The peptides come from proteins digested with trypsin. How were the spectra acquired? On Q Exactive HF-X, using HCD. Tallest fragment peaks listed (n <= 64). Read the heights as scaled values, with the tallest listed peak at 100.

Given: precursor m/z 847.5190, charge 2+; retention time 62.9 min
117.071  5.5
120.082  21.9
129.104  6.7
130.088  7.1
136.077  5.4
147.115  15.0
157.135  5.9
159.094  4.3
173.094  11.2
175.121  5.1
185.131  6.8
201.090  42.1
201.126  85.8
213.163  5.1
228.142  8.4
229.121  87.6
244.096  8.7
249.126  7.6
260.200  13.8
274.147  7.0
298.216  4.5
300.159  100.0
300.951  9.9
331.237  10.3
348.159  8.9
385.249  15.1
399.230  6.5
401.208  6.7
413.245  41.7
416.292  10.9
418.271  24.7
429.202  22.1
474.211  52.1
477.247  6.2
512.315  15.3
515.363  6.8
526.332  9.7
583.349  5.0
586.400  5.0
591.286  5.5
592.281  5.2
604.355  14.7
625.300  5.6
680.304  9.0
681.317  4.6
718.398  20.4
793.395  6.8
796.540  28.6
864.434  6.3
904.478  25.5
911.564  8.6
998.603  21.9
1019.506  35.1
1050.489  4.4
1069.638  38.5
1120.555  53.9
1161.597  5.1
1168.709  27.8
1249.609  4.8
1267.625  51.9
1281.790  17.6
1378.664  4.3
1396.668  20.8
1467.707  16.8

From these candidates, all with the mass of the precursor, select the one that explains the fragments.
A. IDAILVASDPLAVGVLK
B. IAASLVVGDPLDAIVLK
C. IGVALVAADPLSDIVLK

It's A: IDAILVASDPLAVGVLK.

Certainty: high
Peak annotations:
* 129.104 = y1-18
* 130.088 = y1-17
* 147.115 = y1
* 157.135 = internal-AI-28
* 185.131 = internal-AI
* 201.126 = a2
* 213.163 = internal-LV
* 229.121 = b2
* 260.200 = y2
* 298.216 = internal-AIL
* 300.159 = b3
* 385.249 = a4
* 413.245 = b4
* 416.292 = y4
* 515.363 = y5
* 526.332 = b5
* 586.400 = y6
* 796.540 = y8
* 911.564 = y9
* 998.603 = y10
* 1069.638 = y11
* 1168.709 = y12
* 1281.790 = y13
Probably co-isolated: DIAEFTDWNWSALK (2+), giving y3 331.237, y4 418.271, b4 429.202, y5 604.355, y6 718.398, y7 904.478, y8 1019.506, y9 1120.555, y10 1267.625, y11 1396.668, y12 1467.707